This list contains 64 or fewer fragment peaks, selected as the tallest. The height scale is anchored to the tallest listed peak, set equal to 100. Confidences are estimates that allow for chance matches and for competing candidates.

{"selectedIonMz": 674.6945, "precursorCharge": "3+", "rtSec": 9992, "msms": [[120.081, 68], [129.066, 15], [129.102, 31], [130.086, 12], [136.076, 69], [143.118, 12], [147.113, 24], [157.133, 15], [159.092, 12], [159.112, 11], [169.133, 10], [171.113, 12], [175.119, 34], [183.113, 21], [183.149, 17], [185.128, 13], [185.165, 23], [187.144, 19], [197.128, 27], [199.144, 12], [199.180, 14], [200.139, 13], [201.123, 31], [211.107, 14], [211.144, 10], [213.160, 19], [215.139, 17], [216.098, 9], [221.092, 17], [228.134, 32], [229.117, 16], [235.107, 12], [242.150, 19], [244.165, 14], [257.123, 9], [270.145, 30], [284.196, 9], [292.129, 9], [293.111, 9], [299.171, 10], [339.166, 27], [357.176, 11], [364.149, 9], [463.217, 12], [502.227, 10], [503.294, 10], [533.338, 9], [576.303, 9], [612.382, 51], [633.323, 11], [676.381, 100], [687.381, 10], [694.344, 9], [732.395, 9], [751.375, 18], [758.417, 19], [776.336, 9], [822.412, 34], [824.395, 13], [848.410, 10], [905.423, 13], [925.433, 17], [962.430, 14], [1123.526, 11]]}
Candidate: EVQYIVLQNIATM(ox)SIQR
Chance of being right: 99%
PTMs: oxidation on M13; Molecular formula: C88H148N24O28S; Share of listed intensity explained: 27%; Cleavages seen: 8 of 16; Measured neutral mass: 2021.062 Da
Explained peaks: 136.08 (immonium Y), 175.12 (y1), 822.41 (y7), 201.12 (a2), 339.17 (b3-H2O), 758.42 (y7-CH4SO), 751.38 (y6), 229.12 (b2), 211.11 (b2-H2O), 357.18 (b3), 633.32 (b5), 299.17 (internal NIA), 503.29 (y4), 502.23 (b4-H2O), 687.38 (y6-CH4SO), 732.40 (b6)

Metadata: The biological material was derived from Homo sapiens. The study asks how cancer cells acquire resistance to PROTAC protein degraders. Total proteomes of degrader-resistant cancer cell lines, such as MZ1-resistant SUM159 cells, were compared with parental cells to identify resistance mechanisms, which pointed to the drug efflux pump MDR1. The proteins were cleaved with trypsin. The technique used to fragment the peptides was HCD.